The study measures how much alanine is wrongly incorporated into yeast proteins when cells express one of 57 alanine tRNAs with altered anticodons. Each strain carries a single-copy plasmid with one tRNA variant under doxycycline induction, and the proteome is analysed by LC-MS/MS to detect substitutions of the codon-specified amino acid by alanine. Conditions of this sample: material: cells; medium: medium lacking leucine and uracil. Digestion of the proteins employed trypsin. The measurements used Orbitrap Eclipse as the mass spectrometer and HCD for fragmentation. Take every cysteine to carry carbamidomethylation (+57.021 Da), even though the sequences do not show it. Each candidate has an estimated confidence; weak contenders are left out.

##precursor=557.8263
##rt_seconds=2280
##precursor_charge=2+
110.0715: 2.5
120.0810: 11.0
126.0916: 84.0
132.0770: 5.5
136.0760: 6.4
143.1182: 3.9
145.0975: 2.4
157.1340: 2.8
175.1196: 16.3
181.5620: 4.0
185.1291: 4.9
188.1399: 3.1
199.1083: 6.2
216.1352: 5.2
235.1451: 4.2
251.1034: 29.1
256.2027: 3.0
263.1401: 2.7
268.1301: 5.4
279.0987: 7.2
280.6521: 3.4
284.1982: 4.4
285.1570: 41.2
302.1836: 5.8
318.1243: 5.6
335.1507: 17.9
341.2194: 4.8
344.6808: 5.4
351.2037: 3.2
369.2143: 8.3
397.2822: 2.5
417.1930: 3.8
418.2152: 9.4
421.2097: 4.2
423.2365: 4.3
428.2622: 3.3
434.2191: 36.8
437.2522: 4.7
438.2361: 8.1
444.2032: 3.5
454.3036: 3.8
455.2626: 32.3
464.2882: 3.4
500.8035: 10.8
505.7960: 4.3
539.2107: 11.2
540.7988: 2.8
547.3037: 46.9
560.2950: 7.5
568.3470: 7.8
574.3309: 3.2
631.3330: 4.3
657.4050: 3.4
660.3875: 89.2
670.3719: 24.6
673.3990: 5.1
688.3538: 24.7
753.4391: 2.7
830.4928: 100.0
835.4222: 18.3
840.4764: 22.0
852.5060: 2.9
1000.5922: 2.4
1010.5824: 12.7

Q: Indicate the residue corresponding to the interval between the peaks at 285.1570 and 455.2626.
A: A residue mass of 170.1055, that of lysine (K) with acetylation, matches the observed gap of 170.1056.

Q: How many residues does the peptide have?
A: The peptide has 8 residues.

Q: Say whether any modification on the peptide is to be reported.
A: The answer is yes: acetylation on K2 and acetylation on K3.

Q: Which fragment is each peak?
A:
m/z 175.12: y1 +R
m/z 335.15: y2 +C
m/z 434.22: y3 +V
m/z 547.30: y4 +I
m/z 660.39: y5 +L
m/z 830.49: y6 +K(+42.01)
m/z 1000.59: y7 +K(+42.01)
m/z 500.80: y7^2
m/z 285.16: b2 +NK(+42.01)
m/z 455.26: b3 +K(+42.01)
m/z 568.35: b4 +L
m/z 341.22: b5^2 +I
m/z 318.12: y2-NH3
m/z 417.19: y3-NH3
m/z 268.13: b2-NH3
m/z 437.25: b3-H2O
m/z 438.24: b3-NH3
m/z 256.20: internal K(+42.01)L-CO
m/z 284.20: internal K(+42.01)L
m/z 397.28: internal K(+42.01)LI
m/z 454.30: internal K(+42.01)K(+42.01)L
m/z 126.09: immonium K(ac)-NH3
m/z 143.12: immonium K(ac)

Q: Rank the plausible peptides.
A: NK(+42.01)K(+42.01)LIVCR
Conf.: 0.90
Other candidates: none close

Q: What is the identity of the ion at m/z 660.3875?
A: m/z 660.3875, ion y5, the last 5 residues (LIVCR), charge 1+.

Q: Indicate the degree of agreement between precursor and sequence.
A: That is an error of +4.7 ppm, since the calculated m/z is 557.8237.

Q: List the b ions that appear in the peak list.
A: b2, b3, b4 and b5.

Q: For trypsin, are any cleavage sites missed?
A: Missed sites: 0.